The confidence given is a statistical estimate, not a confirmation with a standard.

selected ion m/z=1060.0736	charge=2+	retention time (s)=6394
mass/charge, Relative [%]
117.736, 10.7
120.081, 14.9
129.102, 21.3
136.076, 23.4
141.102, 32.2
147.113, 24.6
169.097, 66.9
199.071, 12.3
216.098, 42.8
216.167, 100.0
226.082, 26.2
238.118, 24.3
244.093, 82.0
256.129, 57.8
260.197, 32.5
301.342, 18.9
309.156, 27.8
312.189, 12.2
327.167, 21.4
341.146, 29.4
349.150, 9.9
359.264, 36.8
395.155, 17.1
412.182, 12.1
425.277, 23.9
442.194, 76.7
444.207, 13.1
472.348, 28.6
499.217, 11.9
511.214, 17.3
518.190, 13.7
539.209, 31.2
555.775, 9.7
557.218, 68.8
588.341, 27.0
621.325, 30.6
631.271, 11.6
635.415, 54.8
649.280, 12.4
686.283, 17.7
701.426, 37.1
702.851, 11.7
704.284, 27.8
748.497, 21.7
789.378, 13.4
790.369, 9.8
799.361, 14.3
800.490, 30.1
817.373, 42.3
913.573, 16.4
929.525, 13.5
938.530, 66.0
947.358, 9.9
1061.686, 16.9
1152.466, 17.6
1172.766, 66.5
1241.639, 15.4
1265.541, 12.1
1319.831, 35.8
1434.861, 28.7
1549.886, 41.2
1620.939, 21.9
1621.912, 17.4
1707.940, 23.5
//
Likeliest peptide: NEPASADDFLPTLIYIVLK
Probability: 99%
Alternatives: n/a
Formula: C99H155N21O30 | Calculated mass: 2118.1249 Da | Explained intensity: 67% | Protein match: Rab5 GDP/GTP exchange factor (Rabgef1, Q9JM13) | Location: 307-325 | Taxon: Mus musculus | Precursor neutral mass: 2118.133 Da | Residues whose order the peaks leave open: N1-E2, L10-L13
Labelled peaks: 147.11 y1 | 260.20 y2 | 359.26 y3 | 472.35 y4 | 635.42 y5 | 748.50 y6 | 1172.77 y10 | 1319.83 y11 | 1434.86 y12 | 1549.89 y13 | 1620.94 y14 | 1707.94 y15 | 938.53 y17 2+ | 244.09 b2 | 341.15 b3 | 412.18 b4 | 499.22 b5 | 129.10 y1-H2O | 929.53 y17-H2O 2+ | 226.08 b2-H2O | 395.16 b4-NH3 | 216.10 a2 | 141.10 internal PA-CO | 169.10 internal PA | 238.12 internal PAS-H2O | 256.13 internal PAS | 312.19 internal LPT | 327.17 internal PASA | 425.28 internal LPTL | 442.19 internal PASAD | 557.22 internal PASADD | 588.34 internal PTLIY | 701.43 internal PTLIYI | 120.08 immonium F | 136.08 immonium Y

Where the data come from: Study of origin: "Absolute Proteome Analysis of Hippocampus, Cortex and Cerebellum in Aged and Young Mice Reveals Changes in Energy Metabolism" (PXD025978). Taxon: Mus musculus. Conditions of this sample: strain: C57BL/10J; extract: SDS lysate, MED FASP LysC and trypsin digest. Digest: trypsin. The instrument was Q Exactive HF, and the fragmentation method was HCD.